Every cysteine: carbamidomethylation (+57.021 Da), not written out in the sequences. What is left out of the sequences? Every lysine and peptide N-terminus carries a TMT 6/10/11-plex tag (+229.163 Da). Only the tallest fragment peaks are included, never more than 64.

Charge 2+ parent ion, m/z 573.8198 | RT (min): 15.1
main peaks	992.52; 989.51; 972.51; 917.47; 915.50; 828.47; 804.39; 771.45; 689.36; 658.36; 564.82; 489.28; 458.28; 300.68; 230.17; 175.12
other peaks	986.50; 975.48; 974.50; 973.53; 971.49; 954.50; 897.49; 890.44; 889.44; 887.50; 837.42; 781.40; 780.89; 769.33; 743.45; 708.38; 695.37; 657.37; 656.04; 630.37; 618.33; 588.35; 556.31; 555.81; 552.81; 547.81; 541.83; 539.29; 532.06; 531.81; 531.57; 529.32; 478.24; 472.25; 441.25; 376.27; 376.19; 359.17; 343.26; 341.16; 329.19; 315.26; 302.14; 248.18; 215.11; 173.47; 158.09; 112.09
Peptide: LDAELGSGR, 99%
Mods: only the fixed ones | Theoretical neutral mass: 1145.6243 Da | Error: +0.6 ppm | Share of listed intensity explained: 56% | Bonds covered: 8 of 8 | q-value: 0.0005 | Organism: Chlamydomonas reinhardtii | Order not shown by the fragments: none
Interpreted peaks: 112.09 [R-17 immonium]; 158.09 [y1-17]; 175.12 [y1]; 215.11 [y2-17]; 230.17 [tag ion]; 302.14 [y3-17]; 315.26 [a1]; 343.26 [b1]; 359.17 [y4-17]; 376.19 [y4]; 458.28 [b2]; 472.25 [y5-17]; 489.28 [y5]; 529.32 [b3]; 564.82 [parent-18(2+)]; 630.37 [a4]; 658.36 [b4]; 689.36 [y7]; 743.45 [a5]; 771.45 [b5]; 804.39 [y8]; 828.47 [b6]; 887.50 [a7]; 897.49 [b7-18]; 915.50 [b7]; 954.50 [b8-18]; 972.51 [b8]

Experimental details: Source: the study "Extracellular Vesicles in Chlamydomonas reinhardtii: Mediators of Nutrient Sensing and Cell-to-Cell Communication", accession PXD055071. The specimen is from Chlamydomonas reinhardtii. Recorded for this sample: material: extracellular vesicles from culture medium. The digesting enzyme was trypsin. Spectra were acquired by HCD fragmentation; the instrument was Orbitrap Fusion.